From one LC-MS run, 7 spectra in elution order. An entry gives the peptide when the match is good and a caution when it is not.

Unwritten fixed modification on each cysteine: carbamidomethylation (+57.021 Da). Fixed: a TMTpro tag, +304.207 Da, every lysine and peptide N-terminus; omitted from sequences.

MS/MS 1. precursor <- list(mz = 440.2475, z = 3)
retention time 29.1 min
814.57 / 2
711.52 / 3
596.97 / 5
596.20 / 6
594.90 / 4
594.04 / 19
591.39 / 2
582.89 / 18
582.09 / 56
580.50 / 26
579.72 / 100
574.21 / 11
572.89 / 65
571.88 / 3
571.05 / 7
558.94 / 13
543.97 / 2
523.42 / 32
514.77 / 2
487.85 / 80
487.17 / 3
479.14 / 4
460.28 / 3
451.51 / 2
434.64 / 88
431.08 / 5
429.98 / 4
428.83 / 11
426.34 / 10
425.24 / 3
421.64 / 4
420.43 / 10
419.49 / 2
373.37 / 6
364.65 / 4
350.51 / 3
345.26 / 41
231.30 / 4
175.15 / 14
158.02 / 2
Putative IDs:
1. RFHNDAVR 99%
Labelled peaks:
mz,ion
158.02,y1-NH3
175.15,y1
345.26,y3
373.37,b3++
434.64,prec-H2O+++
460.28,y4
487.85,b5++
523.42,b6++
572.89,b7++
574.21,y5
591.39,b2-NH3
711.52,y6

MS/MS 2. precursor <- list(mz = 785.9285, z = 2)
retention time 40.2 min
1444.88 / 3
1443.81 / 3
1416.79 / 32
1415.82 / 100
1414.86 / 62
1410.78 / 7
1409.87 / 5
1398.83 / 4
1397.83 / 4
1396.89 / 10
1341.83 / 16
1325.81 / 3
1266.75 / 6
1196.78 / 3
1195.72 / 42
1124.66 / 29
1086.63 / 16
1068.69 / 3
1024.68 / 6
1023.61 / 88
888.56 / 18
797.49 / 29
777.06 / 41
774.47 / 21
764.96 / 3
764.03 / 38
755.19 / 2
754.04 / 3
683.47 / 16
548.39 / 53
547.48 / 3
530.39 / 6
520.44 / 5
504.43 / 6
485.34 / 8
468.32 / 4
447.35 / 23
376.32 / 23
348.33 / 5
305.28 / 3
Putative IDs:
1. AATPENPTPAAAR 99%
Labelled peaks:
mz,ion
348.33,a1
376.32,b1
447.35,b2
468.32,y5-NH3
485.34,y5
520.44,a3
530.39,b3-H2O
548.39,b3
683.47,y7
774.47,b5
777.06,prec-H2O++
797.49,y8
888.56,b6
1023.61,y10
1024.68,y10 13C
1068.69,b8-H2O
1086.63,b8
1124.66,y11
1195.72,y12
1196.78,y12 13C
1325.81,b11
1396.89,b12
1397.83,b12 13C

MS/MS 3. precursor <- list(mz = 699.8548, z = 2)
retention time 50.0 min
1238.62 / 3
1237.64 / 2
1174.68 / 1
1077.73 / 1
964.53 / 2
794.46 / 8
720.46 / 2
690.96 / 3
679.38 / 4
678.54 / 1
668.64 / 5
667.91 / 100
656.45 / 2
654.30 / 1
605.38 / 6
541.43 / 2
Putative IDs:
1. CVDDAVIM[+15.9949]R 90%
Labelled peaks:
mz,ion
605.38,y5
679.38,b3
690.96,prec-H2O++
720.46,y6
794.46,b4
964.53,b6

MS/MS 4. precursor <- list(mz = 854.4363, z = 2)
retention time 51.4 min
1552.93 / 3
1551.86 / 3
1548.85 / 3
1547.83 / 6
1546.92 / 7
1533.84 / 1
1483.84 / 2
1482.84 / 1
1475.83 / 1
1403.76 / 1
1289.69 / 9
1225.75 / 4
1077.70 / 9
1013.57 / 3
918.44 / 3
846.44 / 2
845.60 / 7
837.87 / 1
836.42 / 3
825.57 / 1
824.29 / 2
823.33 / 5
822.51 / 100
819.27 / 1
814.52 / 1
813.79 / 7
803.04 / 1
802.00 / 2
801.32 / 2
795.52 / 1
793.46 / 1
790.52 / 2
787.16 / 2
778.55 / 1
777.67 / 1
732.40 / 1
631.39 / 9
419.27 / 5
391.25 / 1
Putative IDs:
1. NPDTGELM[+15.9949]NQLR 90%
Labelled peaks:
mz,ion
419.27,b1
631.39,b3
790.52,y6
845.60,prec-H2O++
918.44,b6
1013.57,b7-H2O
1077.70,y9
1289.69,y11
1403.76,b10-NH3
1533.84,b11

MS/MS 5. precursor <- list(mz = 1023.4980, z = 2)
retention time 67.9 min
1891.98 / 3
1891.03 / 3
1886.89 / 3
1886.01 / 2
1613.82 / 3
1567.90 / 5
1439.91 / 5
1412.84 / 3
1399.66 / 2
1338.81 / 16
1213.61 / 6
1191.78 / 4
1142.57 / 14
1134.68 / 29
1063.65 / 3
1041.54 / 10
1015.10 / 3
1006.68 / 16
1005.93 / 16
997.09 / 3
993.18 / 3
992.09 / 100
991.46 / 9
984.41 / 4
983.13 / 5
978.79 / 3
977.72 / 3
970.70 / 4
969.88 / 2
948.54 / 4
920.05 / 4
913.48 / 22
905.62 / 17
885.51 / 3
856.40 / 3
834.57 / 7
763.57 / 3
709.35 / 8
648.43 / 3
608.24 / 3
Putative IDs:
1. GSGEGWVTGEYSM[+15.9949]LPR 60%
2. SM[+15.9949]HSANANGGSCTK 10%
Labelled peaks, assuming the first:
mz,ion
977.72,b7
1399.66,a11

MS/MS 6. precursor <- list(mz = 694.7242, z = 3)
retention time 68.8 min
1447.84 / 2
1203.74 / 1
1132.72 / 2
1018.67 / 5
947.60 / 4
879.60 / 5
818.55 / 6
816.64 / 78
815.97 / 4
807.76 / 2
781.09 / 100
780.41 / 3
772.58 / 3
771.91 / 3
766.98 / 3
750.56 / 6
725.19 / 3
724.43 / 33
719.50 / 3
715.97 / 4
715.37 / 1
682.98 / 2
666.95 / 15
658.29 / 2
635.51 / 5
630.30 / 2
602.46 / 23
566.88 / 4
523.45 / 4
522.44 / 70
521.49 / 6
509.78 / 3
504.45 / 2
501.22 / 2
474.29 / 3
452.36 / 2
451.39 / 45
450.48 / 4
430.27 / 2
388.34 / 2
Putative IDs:
1. TAEIVEANAEDIAK 99%
Labelled peaks:
mz,ion
451.39,y1
452.36,y1 13C
504.45,y2-H2O
509.78,b7++
522.44,y2
523.45,y2 13C
566.88,b8++
602.46,b9++
635.51,y3
666.95,b10++
719.50,b4
724.43,b11++
750.56,y4
771.91,b12-H2O++
781.09,b12++
816.64,b13++
818.55,b5
879.60,y5
947.60,b6
1018.67,b7
1132.72,b8
1203.74,b9
1447.84,b11

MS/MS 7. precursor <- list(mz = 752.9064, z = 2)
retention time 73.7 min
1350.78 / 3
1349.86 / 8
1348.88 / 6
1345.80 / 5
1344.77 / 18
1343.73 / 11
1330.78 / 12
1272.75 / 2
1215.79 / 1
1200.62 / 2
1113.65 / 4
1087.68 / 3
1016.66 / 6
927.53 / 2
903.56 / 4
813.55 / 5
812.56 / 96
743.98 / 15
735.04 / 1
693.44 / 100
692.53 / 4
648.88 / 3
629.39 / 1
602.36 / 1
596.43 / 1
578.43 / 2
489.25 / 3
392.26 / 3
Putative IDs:
1. SWDPLLAQDR 99%
Labelled peaks:
mz,ion
392.26,b1
489.25,y4
578.43,b2
602.36,y5
693.44,b3
743.98,prec-H2O++
812.56,y7
813.55,y7 13C
903.56,b5
927.53,y8
1016.66,b6
1087.68,b7
1113.65,y9
1215.79,b8
1330.78,b9

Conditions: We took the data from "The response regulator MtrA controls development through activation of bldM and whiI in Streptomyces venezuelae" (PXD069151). The sample is from Streptomyces venezuelae. The study asks how the response regulator MtrA controls development in Streptomyces venezuelae, whose deletion mutant is bald on R2YE but sporulates on MYM agar. Wild-type and mtrA deletion strains were grown on MYM or R2YE (without glucose) agar and compared by TMT-multiplexed proteomics. Recorded for this sample: strain: NRRL B-65442; material: mycelium from agar colonies; time: 5 days; mixed channels: wild type and mtrA deletion, each on MYM agar and R2YE agar; genome: NZ_CP018074.1. Proteolytic enzyme: trypsin. Instrument = Orbitrap Eclipse; fragmentation = CID. Fragments were measured at unit resolution, so match them within 0.5 m/z.